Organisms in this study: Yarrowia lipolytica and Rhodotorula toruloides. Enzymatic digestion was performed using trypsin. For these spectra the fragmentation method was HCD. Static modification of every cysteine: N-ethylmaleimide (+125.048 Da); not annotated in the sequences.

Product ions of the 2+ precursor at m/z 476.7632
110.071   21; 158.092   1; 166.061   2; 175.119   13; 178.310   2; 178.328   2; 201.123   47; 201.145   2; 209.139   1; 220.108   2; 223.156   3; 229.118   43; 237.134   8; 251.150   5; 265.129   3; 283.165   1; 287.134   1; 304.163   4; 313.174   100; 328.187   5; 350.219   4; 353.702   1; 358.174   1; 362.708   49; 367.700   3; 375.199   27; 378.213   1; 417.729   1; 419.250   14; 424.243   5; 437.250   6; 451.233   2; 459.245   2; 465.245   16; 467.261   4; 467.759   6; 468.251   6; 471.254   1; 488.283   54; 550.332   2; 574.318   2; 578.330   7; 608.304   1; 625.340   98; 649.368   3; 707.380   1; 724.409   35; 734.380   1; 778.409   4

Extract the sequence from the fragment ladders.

The precursor, m/z 476.7632 with charge state 2+, has neutral mass 951.512 Da.

y ladder, read from the C-terminal end, beginning with water plus a proton (19.018):
y1 175.119: +156.101 = R
y2 304.163: +129.044 = E
y3 375.199: +71.036 = A
y4 488.283: +113.084 = L/I
y5 625.340: +137.057 = H
y6 724.409: +99.069 = V
Last y -> MH+ (whole peptide): 228.11 = a mass that would fit D + L/I, or E + V, or M + P

b series, N-terminal residue first, counted from a proton (1.007):
b2 229.118: +228.111 = a mass that would fit D + L/I, or E + V, or M + P
b3 328.187: +99.069 = V
b4 465.245: +137.058 = H
b5 578.330: +113.085 = L/I
b6 649.368: +71.038 = A
b7 778.409: +129.041 = E
The last b ion falls 156.10 short of MH+ minus water, which corresponds to R

So far the sequence reads [228.111 Da]VHLAER, with masses in place of the unread parts. Leu and Ile weigh the same, so both are written L.

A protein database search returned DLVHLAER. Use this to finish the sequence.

Gap 228.111 -> DL (228.111)
Whole peptide: calculated 951.514 Da, measured 951.512.

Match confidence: 0.99
Annotated peaks:
175.12,y1
304.16,y2
375.20,y3
488.28,y4
625.34,y5
313.17,y5^2
724.41,y6
362.71,y6^2
419.25,y7^2
229.12,b2
328.19,b3
465.25,b4
578.33,b5
649.37,b6
778.41,b7
158.09,y1-17
287.13,y2-17
358.17,y3-17
471.25,y4-17
707.38,y6-17
353.70,y6-18^2
201.12,a2
437.25,a4
550.33,a5
467.76,precursor-18^2
468.25,precursor-17^2
209.14,int VH-28
223.16,int HL-28
237.13,int VH
251.15,int HL
350.22,int LVH
110.07,imm. H